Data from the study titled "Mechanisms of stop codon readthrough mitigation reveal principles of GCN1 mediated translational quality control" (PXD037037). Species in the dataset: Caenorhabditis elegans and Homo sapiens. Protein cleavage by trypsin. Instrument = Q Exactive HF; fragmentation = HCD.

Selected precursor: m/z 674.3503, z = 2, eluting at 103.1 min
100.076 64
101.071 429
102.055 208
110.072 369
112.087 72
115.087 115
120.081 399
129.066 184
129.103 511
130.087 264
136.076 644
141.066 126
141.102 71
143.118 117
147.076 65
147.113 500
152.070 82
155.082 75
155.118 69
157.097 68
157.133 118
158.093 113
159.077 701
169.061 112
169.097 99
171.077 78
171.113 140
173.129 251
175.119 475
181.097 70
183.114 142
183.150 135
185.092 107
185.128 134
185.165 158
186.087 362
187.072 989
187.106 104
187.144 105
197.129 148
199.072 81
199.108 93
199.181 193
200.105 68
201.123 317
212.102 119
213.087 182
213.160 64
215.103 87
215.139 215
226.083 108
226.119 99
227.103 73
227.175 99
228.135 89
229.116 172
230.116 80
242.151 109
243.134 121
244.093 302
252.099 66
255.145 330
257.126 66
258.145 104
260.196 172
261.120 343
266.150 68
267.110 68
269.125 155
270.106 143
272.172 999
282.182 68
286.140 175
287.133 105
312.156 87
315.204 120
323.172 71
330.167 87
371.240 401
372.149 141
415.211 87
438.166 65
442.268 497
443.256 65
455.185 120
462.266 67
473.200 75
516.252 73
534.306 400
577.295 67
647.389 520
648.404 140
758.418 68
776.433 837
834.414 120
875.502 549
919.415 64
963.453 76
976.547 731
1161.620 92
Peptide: DAGQTVELYVPR (0.99)
Mods: none
Formula: C59H94N16O20
Theoretical neutral mass: 1346.6830 Da
Intensity explained: 60%
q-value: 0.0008
Specificity: one end was not made by the enzyme
Residues the ladder does not order: D1-A2
Peaks accounted for:
imm(Q)	101.07
imm(E)	102.06
imm(R-17)	112.09
internal-AG	129.07
imm(Y)	136.08
y1-17	158.09
a2	159.08
b2-18	169.06
internal-TV-28	173.13
y1	175.12
internal-TV-18	183.11
internal-GQ	186.09
b2	187.07
internal-VP	197.13
internal-TV	201.12
internal-QT-18	212.10
internal-EL-28	215.14
b3-18	226.08
internal-VE	229.12
internal-QT	230.12
internal-EL	243.13
b3	244.09
y2-17	255.15
internal-AGQ	257.13
internal-GQT-18	269.13
y2	272.17
internal-GQT	287.13
internal-TVE-18	312.16
internal-TVE	330.17
y3	371.24
b4	372.15
b5-18	455.19
b5	473.20
y4	534.31
y5	647.39
y6-18	758.42
y6	776.43
y7	875.50
y8	976.55
y10	1161.62